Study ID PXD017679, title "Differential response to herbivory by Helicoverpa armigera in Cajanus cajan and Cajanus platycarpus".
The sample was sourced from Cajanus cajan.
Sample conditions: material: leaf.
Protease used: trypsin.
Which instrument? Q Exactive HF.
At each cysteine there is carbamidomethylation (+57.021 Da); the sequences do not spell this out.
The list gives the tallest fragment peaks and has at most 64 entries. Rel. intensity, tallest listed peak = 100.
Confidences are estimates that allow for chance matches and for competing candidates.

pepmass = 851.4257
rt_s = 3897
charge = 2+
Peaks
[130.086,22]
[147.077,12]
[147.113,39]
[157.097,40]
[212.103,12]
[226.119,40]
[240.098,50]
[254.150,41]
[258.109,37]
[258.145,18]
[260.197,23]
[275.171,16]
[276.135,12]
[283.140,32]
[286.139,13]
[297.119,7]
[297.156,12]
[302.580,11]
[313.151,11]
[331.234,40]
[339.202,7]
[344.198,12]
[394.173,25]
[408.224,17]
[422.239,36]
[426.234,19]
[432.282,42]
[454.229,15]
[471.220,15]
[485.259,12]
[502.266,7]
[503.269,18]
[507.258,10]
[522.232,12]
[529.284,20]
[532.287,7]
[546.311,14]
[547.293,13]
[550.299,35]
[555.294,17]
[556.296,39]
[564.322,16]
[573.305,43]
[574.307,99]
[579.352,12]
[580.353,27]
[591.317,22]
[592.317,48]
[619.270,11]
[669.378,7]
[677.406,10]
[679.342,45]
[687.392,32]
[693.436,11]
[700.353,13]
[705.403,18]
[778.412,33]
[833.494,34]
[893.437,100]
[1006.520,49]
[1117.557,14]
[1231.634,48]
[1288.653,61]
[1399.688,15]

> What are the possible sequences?
GVEQGPQIDVEQFQK
Posterior probability: 0.99

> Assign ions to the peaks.
130.086: y1-17, 147.113: y1, 157.097: b2, 258.145: a3, 275.171: y2, 283.140: QGP internal, 286.139: b3, 339.202: PQI internal, 422.239: y3, 454.229: PQID internal, 471.220: b5, 532.287: y4-18, 550.299: y4, 679.342: y5, 700.353: y12-17^2+, 778.412: y6, 893.437: y7, 1006.520: y8, 1117.557: y9-17, 1231.634: y10, 1288.653: y11, 1399.688: y12-17

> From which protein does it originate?
aldehyde dehydrogenase (NAD(+)) (KK1_046552, A0A151QQW4), residues 371 to 385.

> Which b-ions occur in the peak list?
b2, b3 and b5.

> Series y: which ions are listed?
y1, y2, y3, y4, y5, y6, y7, y8, y10 and y11.

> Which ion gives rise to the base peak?
m/z 893.437 = y7; the last 7 residues (DVEQFQK), charge 1+.